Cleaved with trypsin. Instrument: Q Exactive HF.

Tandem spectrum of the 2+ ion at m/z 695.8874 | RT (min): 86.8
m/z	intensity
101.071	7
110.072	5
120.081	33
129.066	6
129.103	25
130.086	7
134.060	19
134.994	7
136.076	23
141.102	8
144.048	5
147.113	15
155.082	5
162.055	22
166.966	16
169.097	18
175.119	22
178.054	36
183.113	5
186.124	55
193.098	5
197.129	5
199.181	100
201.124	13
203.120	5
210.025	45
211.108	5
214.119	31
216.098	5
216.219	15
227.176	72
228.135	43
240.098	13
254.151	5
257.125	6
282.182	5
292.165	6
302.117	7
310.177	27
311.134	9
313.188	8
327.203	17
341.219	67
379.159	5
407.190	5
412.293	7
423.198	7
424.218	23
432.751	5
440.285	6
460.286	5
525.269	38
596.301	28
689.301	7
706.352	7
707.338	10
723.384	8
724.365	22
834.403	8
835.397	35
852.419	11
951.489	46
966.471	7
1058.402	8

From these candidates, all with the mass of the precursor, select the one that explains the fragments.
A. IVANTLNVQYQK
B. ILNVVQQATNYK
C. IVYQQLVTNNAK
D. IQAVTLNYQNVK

B, ILNVVQQATNYK. Counting the matched b and y ions gives 1 for A, 11 for B, 1 for C and 2 for D.

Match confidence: 0.99
What each peak is: 199.181: a2, 227.176: b2, 341.219: b3, 186.124: internal NV-28, 951.489: y8, 228.135: internal LN, 525.269: y4, 835.397: y7-17, 214.119: internal NV, 596.301: y5, 310.177: y2, 129.103: y1-18, 136.076: imm(Y), 424.218: y3, 724.365: y6, 327.203: internal LNV, 147.113: y1, 852.419: y7, 707.338: y6-17, 313.188: internal NVV, 834.403: y7-18, 706.352: y6-18, 101.071: imm(Q), 130.086: y1-17, 412.293: a4, 257.125: internal QQ, 440.285: b4, 292.165: y2-18, 216.098: internal TN, 407.190: y3-17, 379.159: internal TNY